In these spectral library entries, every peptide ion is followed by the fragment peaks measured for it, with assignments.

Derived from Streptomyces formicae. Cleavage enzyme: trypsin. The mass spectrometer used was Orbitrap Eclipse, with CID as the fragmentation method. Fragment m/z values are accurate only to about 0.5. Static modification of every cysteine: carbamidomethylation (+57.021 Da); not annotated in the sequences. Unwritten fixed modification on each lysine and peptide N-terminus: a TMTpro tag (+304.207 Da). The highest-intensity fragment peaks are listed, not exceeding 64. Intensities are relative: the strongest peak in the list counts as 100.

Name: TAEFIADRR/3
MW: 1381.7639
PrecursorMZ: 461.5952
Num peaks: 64
166.08 100 y2++
166.57 11
175.07 21 y1
250.15 13
285.61 17
331.25 18 y2
335.35 14
360.13 10
360.71 9
388.17 16
388.67 13
389.20 81 y6++
389.68 34
392.15 18
395.67 18
396.23 21
426.41 13
427.11 10
433.30 34
435.21 22
435.64 21
440.38 9
440.95 9
442.26 11
443.87 9
445.30 28
446.36 16
446.85 47
447.34 24
450.39 9
451.41 9
452.23 35
452.79 61
455.51 27
455.98 21 prec-H2O+++
499.28 13
500.22 32
514.38 8
517.27 13 y4
530.79 8
539.78 10
587.40 26
588.01 16
604.81 27 b8++
605.22 11
605.53 11
606.37 61 b3
611.81 46
612.33 19
612.88 27
613.32 69
613.82 68
614.33 39
614.86 31
626.79 8
627.29 11
637.45 9
638.31 12
753.42 35 b4
761.41 8
762.36 9
765.45 8
1052.54 79 b7
1053.53 26 b7 13C
P(correct): 99%

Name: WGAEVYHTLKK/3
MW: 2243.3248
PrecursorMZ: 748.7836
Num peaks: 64
451.23 19 y1
491.15 9 b1
522.35 7
534.21 16
535.15 7
535.49 10
549.39 26 y4++
598.76 9
603.09 7
608.90 8
617.90 17 y5++
619.30 6 b3
620.32 7
624.84 7 b8++
663.25 10
663.57 7
664.37 10
665.41 6
672.39 10 b9-H2O++
690.03 6
699.36 12 y6++
699.91 7
716.79 6
720.34 11 a4
726.46 6
734.62 7
739.87 13
740.22 7
742.80 9 prec-H2O+++
776.44 10
777.37 22
778.40 9
833.44 11
847.53 17 b5
848.38 8 b5 13C
877.65 34 y10++
883.48 12 y2
897.54 26 b10++
897.97 8
906.50 7
962.51 8
963.46 10
970.47 9
1006.68 13
1008.10 32
1008.63 10
1010.42 21 b6
1033.62 15
1034.06 11
1035.06 18
1035.64 9
1036.09 10
1036.57 14
1037.04 10
1042.04 13
1042.60 86
1043.08 59
1043.49 40
1044.11 75
1044.59 78
1045.09 78
1045.72 100
1046.56 9
1147.50 6 b7
P(correct): 99%

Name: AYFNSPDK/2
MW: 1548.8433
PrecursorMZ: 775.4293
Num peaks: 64
368.15 12
376.23 14 b1
451.34 100 y1
452.26 17 y1 13C
481.23 10
539.30 15 b2
540.25 8
564.39 59
582.31 14
635.42 15
649.29 12
663.40 22 y3
664.46 22
674.36 7
686.41 9 b3
687.42 9
721.43 8
722.54 18
723.34 7
724.30 11
738.32 7
739.45 14
749.76 11
750.39 15 y4
751.40 12
757.85 12
758.50 16
766.84 21
767.40 33 prec-NH3++
800.44 9 b4
801.52 12
809.50 18
829.40 12
864.39 14 y5
865.44 9 y5 13C
887.43 14 b5
888.41 18
898.45 14
903.47 7
969.39 80
970.41 13
987.44 13
1011.54 8 y6
1012.48 17
1070.54 23
1099.56 18 b7
1100.50 83
1101.62 10
1118.57 7
1174.54 7 y7
1175.59 29
1183.68 7
1246.56 9
1297.71 14
1321.64 15
1389.70 15
1390.70 39
1391.64 9
1392.72 19
1393.65 47
1394.70 38
1395.69 35
1396.74 24
1397.68 6
P(correct): 99%

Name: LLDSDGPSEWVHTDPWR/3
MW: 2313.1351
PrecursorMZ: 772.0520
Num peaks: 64
397.11 3
406.19 5 y6++
418.36 4 b1
420.26 7
458.26 85 y3
459.25 27 y3 13C
531.42 6 b2
573.28 8 y4
600.80 4 b9-H2O++
646.41 15 b3
647.44 6 b3 13C
674.18 9
674.57 9
675.41 7
702.83 5 b10++
703.36 5
705.77 6
725.47 6
733.80 20 y12++
734.45 54
737.04 5
737.56 10
754.44 6
760.35 3
760.71 5
811.37 24 y6
812.37 14 y6 13C
820.97 11 b12++
821.45 9
821.87 5
834.90 5 y14++
835.56 14
848.52 43 b5
849.47 19 b5 13C
850.46 4
871.40 4 b13++
871.94 8
905.52 11 b6
910.48 11 y7
911.55 10
919.92 10 b14-H2O++
920.43 19
920.97 6
921.38 4
928.98 52 b14++
929.49 100
930.06 34
1009.49 6
1071.00 5
1071.53 4
1078.02 6
1079.05 3
1079.56 4 y8-NH3
1080.08 5
1081.05 3
1096.58 7 y8
1097.42 5 y8 13C
1098.47 3
1218.65 15 b9
1219.66 10 b9 13C
1404.68 3 b10
1405.75 4
1503.75 9 b11
1504.80 9 b11 13C
P(correct): 99%